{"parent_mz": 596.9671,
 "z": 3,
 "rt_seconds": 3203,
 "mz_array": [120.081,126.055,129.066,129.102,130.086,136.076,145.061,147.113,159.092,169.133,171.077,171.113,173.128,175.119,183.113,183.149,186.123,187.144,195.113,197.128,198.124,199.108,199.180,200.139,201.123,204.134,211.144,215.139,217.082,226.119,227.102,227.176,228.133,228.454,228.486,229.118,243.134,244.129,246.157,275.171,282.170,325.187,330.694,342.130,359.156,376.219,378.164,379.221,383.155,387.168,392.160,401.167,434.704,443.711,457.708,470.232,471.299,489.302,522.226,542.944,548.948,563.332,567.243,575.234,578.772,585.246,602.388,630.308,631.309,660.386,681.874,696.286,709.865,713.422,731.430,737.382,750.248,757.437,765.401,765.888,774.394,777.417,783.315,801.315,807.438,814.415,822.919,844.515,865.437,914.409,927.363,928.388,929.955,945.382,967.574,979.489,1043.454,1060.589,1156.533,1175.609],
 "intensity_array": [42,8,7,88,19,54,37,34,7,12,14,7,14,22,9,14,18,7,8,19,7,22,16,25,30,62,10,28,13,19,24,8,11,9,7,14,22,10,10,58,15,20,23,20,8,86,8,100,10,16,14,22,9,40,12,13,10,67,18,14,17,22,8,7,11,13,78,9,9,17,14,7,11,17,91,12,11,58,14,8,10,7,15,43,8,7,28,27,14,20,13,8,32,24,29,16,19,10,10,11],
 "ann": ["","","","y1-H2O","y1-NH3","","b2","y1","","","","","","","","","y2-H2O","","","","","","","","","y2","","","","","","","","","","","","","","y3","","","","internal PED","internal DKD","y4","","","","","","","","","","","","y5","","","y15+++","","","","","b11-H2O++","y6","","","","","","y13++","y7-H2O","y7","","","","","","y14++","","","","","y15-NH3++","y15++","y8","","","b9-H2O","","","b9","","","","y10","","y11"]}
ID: GSPEDKDSEIELLTAGK (confident, 99%)
Modifications: none
Formula: C75H125N19O31
Precursor error: +0.3 ppm
Bond coverage: 13 of 16
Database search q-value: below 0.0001
From protein: Midasin (MDN1, Q9NU22)
Position in protein: 1497-1513
Protein's organism: Homo sapiens
Stretches of unproven order: G1-S2, D5-K6, S8-E9
Likely co-fragmented peptide: NLPLPPPPPPR (2+), giving y1 175.119, b2 228.133, b3 325.187, y5 563.332, y6 660.386, y7 757.437, y9 967.574

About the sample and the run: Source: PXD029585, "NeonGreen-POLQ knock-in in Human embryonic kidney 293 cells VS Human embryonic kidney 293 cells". In terms of species, the sample is from Homo sapiens. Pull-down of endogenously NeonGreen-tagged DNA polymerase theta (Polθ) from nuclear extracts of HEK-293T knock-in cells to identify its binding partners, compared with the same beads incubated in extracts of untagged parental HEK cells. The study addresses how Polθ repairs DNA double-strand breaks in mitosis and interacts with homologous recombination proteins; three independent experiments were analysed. enzyme=trypsin. Fragmentation was carried out by HCD, with Orbitrap Exploris 480 as the instrument.